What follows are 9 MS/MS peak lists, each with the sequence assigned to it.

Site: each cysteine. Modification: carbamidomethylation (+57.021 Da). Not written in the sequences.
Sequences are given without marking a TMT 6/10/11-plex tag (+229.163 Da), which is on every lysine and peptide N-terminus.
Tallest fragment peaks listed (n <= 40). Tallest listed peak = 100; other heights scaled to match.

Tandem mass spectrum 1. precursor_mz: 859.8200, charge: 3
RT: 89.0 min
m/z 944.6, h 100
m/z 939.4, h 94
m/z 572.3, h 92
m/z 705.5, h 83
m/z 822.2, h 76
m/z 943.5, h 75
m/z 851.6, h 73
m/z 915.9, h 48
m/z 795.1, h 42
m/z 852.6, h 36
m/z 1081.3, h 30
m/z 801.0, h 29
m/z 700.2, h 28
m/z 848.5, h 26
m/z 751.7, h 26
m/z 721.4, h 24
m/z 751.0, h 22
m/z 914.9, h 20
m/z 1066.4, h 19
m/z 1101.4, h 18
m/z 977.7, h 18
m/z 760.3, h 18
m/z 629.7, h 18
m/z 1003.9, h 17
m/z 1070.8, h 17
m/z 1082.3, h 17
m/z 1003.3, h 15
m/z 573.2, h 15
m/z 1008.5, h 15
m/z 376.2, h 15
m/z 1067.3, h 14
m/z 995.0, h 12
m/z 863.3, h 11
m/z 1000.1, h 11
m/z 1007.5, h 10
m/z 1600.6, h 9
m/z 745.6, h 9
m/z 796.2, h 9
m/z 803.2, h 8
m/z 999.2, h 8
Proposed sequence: AIIQSGSALSSWAVNYQPVK
P(correct): 90%
Precursor error: +0.5 ppm
Annotated peaks: y1 (376.2) | y3 (572.3) | y3 13C (573.2) | b13++ (751.7) | b14++ (801.0) | y5 (863.3) | b16++ (939.4) | y6 (977.7) | b17++ (1003.9) | b9 (1070.8) | b19++ (1101.4)

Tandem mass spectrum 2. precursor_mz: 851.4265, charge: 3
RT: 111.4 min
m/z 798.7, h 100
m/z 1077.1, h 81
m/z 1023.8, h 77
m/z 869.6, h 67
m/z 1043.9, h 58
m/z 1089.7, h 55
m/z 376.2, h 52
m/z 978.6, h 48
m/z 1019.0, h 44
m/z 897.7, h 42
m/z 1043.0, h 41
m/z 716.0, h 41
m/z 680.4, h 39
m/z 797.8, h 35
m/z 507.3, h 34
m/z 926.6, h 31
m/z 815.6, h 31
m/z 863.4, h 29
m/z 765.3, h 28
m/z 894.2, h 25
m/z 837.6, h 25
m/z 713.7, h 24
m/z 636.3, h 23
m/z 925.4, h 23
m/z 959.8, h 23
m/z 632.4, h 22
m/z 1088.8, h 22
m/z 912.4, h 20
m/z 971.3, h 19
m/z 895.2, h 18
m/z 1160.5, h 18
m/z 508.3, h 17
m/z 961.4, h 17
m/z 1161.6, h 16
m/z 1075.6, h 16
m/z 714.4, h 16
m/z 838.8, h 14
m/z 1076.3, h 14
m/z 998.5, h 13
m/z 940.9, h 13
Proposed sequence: NLSNEEMIQAADELEEMK
P(correct): 90%
Precursor error: +1.0 ppm
Annotated peaks: y1 (376.2) | y2 (507.3) | y3 (636.3) | b10++ (680.4) | b11++ (716.0) | y4 (765.3) | b14++ (894.2) | b16++ (1023.8) | b17++ (1088.8) | b8 (1160.5) | b8 13C (1161.6)

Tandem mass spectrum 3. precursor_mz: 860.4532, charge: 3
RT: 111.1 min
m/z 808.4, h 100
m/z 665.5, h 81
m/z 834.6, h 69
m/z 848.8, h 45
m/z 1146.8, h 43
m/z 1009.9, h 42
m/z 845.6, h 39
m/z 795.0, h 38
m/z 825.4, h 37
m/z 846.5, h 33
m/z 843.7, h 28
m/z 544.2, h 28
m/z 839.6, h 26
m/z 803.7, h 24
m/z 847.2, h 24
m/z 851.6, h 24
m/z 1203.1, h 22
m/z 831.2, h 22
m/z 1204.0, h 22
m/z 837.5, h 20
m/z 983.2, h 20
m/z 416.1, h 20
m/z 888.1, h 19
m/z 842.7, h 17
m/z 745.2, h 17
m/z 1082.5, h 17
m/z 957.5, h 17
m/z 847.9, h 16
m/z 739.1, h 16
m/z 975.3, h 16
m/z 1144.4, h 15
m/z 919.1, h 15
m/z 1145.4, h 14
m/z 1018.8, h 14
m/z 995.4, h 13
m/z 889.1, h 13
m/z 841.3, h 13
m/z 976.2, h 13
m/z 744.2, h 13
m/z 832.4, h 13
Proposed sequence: IQTQMDVVNAFQSGSSIQGALR
P(correct): 90%
Precursor error: +0.1 ppm
Annotated peaks: y4 (416.1) | y5 (544.2) | b11++ (739.1) | y7 (744.2) | y16-H2O++ (808.4) | y8 or b5 (831.2) | b13-H2O++ (837.5) | y9 (888.1) | y9 13C (889.1) | y10 (975.3) | y19-H2O++ (995.4) | b17++ (1018.8) | b18++ (1082.5) | b8 (1144.4) | b20++ (1146.8) | b21++ (1203.1)

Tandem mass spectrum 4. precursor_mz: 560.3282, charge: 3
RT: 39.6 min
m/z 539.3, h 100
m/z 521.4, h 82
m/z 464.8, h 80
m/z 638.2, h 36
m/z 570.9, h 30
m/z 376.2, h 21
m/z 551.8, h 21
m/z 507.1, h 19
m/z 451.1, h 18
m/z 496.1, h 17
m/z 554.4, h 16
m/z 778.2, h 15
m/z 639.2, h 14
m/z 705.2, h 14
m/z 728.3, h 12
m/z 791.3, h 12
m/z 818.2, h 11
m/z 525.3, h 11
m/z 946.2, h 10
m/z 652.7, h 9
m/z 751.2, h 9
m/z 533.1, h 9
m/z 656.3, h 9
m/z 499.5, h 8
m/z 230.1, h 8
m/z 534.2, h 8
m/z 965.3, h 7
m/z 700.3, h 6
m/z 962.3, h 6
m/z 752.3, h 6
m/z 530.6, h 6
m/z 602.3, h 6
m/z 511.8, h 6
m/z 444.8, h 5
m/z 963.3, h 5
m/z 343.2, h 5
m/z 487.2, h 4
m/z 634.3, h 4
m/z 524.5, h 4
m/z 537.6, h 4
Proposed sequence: QNVGYHIVYK
P(correct): 98%
Precursor error: +1.2 ppm
Annotated peaks: y1 (376.2) | y5++ (444.8) | b6++ (464.8) | b7++ (521.4) | y2 (539.3) | b8++ (570.9) | y3 (638.2) | y3 13C (639.2) | b9++ or y9-NH3++ (652.7) | y4 (751.2) | b5 (791.3)

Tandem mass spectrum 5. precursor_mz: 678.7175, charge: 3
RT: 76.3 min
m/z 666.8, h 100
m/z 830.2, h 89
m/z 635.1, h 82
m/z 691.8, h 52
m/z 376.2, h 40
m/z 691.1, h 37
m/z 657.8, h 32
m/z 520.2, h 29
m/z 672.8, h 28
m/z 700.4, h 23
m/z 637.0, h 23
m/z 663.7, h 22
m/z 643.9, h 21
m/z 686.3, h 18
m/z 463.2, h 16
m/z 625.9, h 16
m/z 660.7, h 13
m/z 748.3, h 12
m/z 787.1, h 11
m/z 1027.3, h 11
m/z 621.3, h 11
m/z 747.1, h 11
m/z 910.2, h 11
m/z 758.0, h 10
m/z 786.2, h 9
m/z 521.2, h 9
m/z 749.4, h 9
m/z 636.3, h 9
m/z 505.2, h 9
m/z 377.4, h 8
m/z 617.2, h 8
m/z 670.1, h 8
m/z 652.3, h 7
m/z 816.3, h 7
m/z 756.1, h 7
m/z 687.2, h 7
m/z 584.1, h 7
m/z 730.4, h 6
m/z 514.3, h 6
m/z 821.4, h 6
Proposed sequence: ELTLPVDSTTLDGSK
P(correct): 99%
Precursor error: +0.4 ppm
Annotated peaks: y1 (376.2) | y1 13C (377.4) | y2 (463.2) | y3 (520.2) | y3 13C (521.2) | b9-H2O++ (584.1) | y10-H2O++ or y4-H2O (617.2) | y4 (635.1) | y4 13C (636.3) | b10++ (643.9) | precursor-H2O+++ (672.8) | b4 (686.3) | b4 13C (687.2) | b11++ (700.4) | y5-H2O (730.4) | y5 (748.3) | b12++ (758.0) | b13++ (786.2) | b14++ (830.2)

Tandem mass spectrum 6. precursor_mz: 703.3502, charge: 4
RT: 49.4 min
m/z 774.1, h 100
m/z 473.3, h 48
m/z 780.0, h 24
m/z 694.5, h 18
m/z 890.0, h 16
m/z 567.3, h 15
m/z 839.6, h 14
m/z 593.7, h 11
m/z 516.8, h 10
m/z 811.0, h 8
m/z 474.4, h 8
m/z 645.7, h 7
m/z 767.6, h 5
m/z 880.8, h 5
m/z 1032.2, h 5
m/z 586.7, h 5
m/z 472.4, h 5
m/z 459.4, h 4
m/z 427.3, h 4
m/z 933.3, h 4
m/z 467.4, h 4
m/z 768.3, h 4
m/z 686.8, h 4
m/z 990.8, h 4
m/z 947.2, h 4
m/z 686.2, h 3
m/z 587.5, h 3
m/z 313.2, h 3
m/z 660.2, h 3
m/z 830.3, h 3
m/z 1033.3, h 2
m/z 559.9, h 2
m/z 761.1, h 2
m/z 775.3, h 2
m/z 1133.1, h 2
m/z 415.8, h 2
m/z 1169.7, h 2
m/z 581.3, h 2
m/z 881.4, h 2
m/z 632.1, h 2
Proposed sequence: SDAEEDGVTGSQDEEDSKPK
P(correct): 99%
Precursor error: +0.2 ppm
Annotated peaks: y3++ (415.8) | y4++ (459.4) | y2 (473.3) | y2 13C (474.4) | y5++ or b8++ (516.8) | b9++ (567.3) | b10-H2O++ (586.7) | y12+++ (593.7) | b4 (632.1) | b12-H2O++ or y8-H2O++ (694.5) | y10++ (811.0) | y11++ (839.6) | y12++ or b15++ (890.0) | b7 (933.3) | b16++ (947.2) | b17++ (990.8) | b8 (1032.2) | b8 13C (1033.3) | b18++ (1169.7)

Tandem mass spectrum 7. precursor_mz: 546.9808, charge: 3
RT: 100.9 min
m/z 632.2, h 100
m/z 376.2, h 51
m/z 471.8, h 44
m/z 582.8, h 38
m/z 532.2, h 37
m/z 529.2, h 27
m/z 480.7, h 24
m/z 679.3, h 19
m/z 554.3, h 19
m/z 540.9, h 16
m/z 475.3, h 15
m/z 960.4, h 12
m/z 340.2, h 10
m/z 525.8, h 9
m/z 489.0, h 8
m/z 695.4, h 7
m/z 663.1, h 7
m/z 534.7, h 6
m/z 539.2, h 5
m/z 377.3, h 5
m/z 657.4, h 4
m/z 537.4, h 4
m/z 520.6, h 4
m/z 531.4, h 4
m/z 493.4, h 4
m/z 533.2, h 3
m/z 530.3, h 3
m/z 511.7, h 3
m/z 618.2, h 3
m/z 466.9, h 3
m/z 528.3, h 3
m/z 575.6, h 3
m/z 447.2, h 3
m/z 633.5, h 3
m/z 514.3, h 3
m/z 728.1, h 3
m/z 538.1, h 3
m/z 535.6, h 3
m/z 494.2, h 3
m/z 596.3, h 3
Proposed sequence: SGGTMPSIFGVK
P(correct): 99%
Precursor error: -0.7 ppm
Annotated peaks: y4++ (340.2) | y1 (376.2) | y1 13C (377.3) | b8-H2O++ (471.8) | y2 (475.3) | b8++ (480.7) | y7++ (489.0) | y3 or b4 (532.2) | precursor-H2O+++ (540.9) | y8++ or b9++ (554.3) | b10++ (582.8) | b11++ (632.2) | y10++ (633.5) | b5 (663.1) | y4 (679.3) | b8 (960.4)

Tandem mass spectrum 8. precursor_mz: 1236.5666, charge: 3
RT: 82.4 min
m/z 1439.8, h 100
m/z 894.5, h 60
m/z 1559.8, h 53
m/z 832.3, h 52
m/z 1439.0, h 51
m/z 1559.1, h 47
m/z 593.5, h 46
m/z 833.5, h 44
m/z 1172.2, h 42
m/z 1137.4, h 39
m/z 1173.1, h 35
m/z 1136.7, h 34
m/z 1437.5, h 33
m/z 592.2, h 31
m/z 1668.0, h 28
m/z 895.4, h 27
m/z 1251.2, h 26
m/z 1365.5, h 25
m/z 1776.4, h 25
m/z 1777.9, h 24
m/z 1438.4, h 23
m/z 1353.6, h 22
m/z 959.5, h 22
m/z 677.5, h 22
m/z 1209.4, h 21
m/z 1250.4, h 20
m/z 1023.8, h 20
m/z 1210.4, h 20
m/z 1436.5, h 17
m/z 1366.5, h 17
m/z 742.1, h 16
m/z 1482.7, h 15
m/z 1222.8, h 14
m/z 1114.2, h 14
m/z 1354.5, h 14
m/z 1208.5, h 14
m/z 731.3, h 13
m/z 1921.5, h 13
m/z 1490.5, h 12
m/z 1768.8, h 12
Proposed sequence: CSDSQSWEGVAPEEEPCAENRLDTPEEK
P(correct): 90%
Precursor error: +0.3 ppm
Annotated peaks: b3 (592.2) | y4 (731.3) | y5 (832.3) | y13++ (894.5) | y15++ (1023.8) | y17++ (1136.7) | y18++ (1172.2) | b8 (1209.4) | b8 13C (1210.4) | y20++ (1250.4) | b10 (1365.5) | b10 13C (1366.5) | b11 (1436.5) | b23++ (1439.0) | y25++ (1559.1)

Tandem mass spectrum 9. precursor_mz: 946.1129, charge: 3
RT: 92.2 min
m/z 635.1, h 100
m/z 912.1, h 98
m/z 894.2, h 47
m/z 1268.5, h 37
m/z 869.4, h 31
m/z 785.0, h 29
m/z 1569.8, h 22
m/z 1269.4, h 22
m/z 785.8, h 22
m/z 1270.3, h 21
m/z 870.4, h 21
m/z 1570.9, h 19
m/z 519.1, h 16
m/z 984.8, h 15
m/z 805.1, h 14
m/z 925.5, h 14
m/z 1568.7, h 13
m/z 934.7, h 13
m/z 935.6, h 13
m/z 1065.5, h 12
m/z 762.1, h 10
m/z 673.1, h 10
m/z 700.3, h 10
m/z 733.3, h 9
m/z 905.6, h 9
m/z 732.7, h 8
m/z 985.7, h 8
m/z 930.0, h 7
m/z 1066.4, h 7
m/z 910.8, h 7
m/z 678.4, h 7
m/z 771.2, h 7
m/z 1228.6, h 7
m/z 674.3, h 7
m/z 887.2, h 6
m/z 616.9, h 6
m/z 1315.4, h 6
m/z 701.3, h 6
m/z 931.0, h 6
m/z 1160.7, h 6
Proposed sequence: SCPVPVPVYSGPVPGSSCSSSPSCR
P(correct): 90%
Precursor error: -0.8 ppm
Annotated peaks: y4 (519.1) | y12++ (635.1) | y14++ (732.7) | b13++ (785.0) | y16++ (805.1) | b6 (869.4) | b6 13C (870.4) | b16++ (905.6) | y19++ (984.8) | b8 (1065.5) | b8 13C (1066.4) | b9 (1228.6) | y12 (1268.5) | y12 13C (1269.4) | b13 (1568.7)

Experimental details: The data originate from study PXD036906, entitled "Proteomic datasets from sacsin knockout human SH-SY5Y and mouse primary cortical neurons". The biological material was derived from Mus musculus. Protease used: trypsin. Fragmentation was done with CID. Fragments were measured at unit resolution, so match them within 0.5 m/z.